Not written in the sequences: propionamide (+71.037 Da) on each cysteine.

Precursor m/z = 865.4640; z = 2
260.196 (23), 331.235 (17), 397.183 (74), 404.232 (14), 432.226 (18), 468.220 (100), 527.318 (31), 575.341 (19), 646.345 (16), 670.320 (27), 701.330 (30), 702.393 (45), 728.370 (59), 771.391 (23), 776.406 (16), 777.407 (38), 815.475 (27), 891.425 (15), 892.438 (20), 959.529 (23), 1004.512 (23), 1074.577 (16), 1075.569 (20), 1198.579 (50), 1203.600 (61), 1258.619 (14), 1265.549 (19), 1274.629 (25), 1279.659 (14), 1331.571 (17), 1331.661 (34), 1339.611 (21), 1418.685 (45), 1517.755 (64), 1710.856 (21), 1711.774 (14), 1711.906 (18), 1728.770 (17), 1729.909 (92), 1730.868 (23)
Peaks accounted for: 260.196 y2 +LK; 331.235 y3 +A; 702.393 y6 +QGW; 815.475 y7 +L; 959.529 y9 +GS; 1203.600 y11 +ED; 1274.629 y12 +A; 1331.661 y13 +G; 1418.685 y14 +S; 1517.755 y15 +V; 527.318 b6; 771.391 b8 +ED; 701.330 y14-NH3++; 1729.909 prec
Candidates, best first:
1) VLVSGAEDGSLQGWALK: near certain
Monoisotopic mass: 1728.9046 Da
Backbone bonds with an ion: 10 of 16
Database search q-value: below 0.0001
From protein: Telomerase protein component 1 (TEP1, Q99973)
Residues: 1982-1998
Organism: Homo sapiens
Observed mass: 1728.913 Da

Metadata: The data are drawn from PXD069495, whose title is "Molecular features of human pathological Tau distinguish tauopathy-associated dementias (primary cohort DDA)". Species: Homo sapiens. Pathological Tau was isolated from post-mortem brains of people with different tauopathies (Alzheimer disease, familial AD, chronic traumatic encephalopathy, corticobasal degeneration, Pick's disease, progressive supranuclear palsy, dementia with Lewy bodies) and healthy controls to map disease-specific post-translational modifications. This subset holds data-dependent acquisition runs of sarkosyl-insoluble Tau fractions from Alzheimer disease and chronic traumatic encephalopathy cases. Recorded for this sample: material: cerebral cortex; clinical group: chronic traumatic encephalopathy; extract: sarkosyl-insoluble fraction. Digestion of the proteins employed trypsin. Instrument = timsTOF Pro.